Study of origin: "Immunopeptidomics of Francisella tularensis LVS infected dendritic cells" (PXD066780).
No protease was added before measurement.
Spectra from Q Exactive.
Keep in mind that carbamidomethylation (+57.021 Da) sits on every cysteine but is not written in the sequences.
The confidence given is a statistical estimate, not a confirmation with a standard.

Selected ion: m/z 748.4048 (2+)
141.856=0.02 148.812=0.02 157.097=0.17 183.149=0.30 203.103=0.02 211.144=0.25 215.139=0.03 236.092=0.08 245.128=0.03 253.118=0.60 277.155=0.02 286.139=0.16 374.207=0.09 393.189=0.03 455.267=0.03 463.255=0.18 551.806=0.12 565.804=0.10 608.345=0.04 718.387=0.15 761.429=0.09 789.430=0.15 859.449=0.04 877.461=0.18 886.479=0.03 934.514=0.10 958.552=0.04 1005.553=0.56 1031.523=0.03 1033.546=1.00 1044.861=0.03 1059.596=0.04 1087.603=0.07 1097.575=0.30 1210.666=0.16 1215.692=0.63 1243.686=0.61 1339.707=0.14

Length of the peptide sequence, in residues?
13 residues in total.

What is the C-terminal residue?
Alanine, symbol A.

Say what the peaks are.
253.118 y(2) +YA; 463.255 y(4) +PL; 934.514 y(8); 1097.575 y(9) +Y; 1210.666 y(10) +L; 1339.707 y(11) +E; 157.097 b(2) +GV; 286.139 b(3) +E; 718.387 b(6) +LYR; 789.430 b(7) +A; 886.479 b(8) +P; 1033.546 b(9) +F; 565.804 b(10)²⁺ +P; 1243.686 b(11) +L; 761.429 a(7); 1005.553 a(9); 1215.692 a(11); 183.149 int PL-CO; 211.144 int PL; 245.128 int PF; 277.155 int LY; 374.207 int PLY; 455.267 int PFPL

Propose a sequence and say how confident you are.
GVELYRAPFPLYA [99%]